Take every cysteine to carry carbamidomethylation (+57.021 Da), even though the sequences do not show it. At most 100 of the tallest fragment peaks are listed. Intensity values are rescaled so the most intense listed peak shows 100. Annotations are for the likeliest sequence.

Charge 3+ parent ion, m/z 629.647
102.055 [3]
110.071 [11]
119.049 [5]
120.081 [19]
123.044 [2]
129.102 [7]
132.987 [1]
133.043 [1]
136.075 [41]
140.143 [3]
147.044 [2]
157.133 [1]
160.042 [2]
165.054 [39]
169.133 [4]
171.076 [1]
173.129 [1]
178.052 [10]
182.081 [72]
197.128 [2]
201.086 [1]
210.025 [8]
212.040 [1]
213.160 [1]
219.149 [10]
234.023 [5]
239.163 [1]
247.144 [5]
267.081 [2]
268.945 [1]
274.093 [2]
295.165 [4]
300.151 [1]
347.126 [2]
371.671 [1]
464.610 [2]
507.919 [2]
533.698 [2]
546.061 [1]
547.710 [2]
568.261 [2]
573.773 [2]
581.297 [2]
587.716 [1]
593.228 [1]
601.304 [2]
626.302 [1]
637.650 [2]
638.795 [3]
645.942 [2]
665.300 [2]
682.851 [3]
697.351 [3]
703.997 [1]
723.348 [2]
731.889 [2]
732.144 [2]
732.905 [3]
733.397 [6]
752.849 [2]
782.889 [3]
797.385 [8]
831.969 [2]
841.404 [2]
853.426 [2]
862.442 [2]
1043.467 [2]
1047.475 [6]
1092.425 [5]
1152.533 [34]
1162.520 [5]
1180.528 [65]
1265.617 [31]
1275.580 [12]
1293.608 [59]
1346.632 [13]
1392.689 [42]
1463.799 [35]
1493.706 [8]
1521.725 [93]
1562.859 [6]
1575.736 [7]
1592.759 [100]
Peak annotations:
* 182.081 = y1 +Y
* 295.165 = y2 +L
* 247.144 = b2 +FV
* 626.302 = b5 +NQH
* 1043.467 = b9
* 1180.528 = b10 +H
* 1293.608 = b11 +L
* 1392.689 = b12 +V
* 1521.725 = b13 +E
* 1592.759 = b14 +A
* 853.426 = b15^2+ +L
* 1162.520 = b10-H2O
* 638.795 = b11-NH3^2+
* 752.849 = b13-NH3^2+
* 1575.736 = b14-NH3
* 219.149 = a2
* 1152.533 = a10
* 1265.617 = a11
* 201.086 = internal-EA
* 213.160 = internal-LV
* 102.055 = imm E
* 110.071 = imm H
* 120.081 = imm F
* 133.043 = imm C(cam)
* 136.075 = imm Y
Candidate: FVNQHLCGSHLVEALY
How sure: 0.99
Elemental formula: C85H127N23O24S | Monoisotopic mass: 1885.9145 Da | Explained intensity: 71% | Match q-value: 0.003

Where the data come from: In terms of species, the sample is from Homo sapiens. Experimental condition: material: blood plasma; extract: acetonitrile precipitation and HLB solid-phase extraction (peptides). No enzymatic digestion preceded the measurement of these peptides. The data come from Q Exactive.